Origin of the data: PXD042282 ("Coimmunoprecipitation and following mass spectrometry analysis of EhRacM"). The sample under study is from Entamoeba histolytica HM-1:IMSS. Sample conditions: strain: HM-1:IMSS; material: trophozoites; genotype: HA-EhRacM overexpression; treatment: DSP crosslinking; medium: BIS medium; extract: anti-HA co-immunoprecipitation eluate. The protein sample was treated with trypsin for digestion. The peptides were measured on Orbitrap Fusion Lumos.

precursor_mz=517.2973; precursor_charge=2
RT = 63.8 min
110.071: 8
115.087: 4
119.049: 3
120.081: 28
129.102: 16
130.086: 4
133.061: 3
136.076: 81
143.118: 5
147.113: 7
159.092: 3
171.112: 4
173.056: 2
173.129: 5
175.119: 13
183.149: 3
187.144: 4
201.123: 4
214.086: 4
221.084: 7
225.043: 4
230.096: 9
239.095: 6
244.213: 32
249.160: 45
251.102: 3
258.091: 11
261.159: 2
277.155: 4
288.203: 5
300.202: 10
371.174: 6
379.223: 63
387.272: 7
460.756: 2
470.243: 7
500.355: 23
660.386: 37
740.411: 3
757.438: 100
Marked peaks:
- 175.119: y1
- 288.203: y2
- 387.272: y3
- 500.355: y4
- 660.386: y5
- 757.438: y6
- 379.223: y6²⁺
- 460.756: y7²⁺
- 277.155: b2
- 740.411: y6-NH3
- 249.160: a2
- 230.096: internal PC(cam)-CO
- 258.091: internal PC(cam)
- 371.174: internal PC(cam)L
- 470.243: internal PC(cam)LV
- 136.076: imm. Y
Sequence: LYPC(cam)LVIR
P(correct): 0.99
Calculated monoisotopic mass: 1032.5790 Da | Cleavages seen: 7 of 7 | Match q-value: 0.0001 | Species: Entamoeba histolytica | Neutral mass: 1032.580 Da